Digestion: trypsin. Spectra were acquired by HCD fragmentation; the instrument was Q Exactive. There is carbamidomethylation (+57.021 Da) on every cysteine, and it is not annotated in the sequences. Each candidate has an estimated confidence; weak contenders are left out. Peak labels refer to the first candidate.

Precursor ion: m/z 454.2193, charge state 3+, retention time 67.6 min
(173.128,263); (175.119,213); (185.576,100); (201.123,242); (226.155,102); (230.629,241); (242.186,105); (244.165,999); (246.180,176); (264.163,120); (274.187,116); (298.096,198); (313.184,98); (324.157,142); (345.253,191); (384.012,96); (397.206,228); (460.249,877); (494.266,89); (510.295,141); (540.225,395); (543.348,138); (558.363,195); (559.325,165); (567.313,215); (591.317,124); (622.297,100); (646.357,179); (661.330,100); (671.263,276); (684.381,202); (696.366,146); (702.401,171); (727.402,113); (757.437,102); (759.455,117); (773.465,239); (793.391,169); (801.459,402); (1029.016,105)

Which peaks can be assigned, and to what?
y2-H2O 226.155
y2 244.165
b2 298.096
b4 540.225
y5 591.317
b5 671.263

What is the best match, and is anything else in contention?
HCIEMVM[+15.9949]VTPK
Est. probability: 99%
Not ruled out: none